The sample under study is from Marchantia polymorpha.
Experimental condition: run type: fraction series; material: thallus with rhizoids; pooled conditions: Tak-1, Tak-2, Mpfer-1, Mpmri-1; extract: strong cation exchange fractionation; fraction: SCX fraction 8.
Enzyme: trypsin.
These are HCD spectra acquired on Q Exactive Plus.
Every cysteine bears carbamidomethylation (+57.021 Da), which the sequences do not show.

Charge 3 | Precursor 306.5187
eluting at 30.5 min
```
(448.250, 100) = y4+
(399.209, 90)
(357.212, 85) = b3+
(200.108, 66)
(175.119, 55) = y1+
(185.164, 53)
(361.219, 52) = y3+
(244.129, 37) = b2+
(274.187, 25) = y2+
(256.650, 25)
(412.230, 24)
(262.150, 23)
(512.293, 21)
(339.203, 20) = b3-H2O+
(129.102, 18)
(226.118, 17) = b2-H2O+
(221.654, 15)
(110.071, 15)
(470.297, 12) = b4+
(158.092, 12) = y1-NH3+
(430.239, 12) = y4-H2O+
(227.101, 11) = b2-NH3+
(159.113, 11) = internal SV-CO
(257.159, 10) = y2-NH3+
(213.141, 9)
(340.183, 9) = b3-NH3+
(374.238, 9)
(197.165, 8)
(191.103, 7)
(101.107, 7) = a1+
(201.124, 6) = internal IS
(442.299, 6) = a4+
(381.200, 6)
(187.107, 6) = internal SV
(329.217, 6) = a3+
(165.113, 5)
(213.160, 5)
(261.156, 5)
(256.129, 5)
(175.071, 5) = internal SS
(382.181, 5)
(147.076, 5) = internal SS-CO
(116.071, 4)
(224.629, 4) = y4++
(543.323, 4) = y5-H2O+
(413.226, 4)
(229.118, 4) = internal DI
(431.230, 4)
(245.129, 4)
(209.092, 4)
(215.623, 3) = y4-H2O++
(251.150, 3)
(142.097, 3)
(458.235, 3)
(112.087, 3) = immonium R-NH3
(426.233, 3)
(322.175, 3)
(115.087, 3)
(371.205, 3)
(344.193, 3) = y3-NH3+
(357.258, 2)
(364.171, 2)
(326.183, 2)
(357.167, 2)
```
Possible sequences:
1. KDIISSVR | 99%
PTMs: none; Precursor mass error: +0.1 ppm; Intensity explained: 53%; Backbone bonds with an ion: 6 of 7; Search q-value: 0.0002